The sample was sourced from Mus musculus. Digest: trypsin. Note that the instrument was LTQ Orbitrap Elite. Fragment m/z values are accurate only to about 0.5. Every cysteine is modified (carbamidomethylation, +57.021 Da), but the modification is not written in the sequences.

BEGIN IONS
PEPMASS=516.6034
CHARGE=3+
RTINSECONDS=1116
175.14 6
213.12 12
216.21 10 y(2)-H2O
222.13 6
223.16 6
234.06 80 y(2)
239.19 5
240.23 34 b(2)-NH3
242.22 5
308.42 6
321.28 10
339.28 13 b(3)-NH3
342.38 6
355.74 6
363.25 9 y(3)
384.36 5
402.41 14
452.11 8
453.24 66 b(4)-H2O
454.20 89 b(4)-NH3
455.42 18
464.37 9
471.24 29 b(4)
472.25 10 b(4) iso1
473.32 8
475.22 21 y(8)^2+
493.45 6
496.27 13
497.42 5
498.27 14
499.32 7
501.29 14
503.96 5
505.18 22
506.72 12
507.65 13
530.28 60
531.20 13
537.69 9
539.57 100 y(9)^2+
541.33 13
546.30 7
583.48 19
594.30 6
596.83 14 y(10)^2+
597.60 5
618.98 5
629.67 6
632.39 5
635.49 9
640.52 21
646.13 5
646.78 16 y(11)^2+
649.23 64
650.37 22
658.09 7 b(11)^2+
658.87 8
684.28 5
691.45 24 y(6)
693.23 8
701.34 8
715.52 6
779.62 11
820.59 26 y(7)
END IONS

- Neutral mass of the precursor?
  1546.788 Da, from (m/z − 1.00728) × 3.

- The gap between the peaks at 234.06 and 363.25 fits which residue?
  The match is glutamate (E): gap 129.19, residue mass 129.04.

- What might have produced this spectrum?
    QKVDEKETNLESK	0.99

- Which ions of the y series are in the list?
  y2, y3, y6, y7, y8, y9, y10 and y11.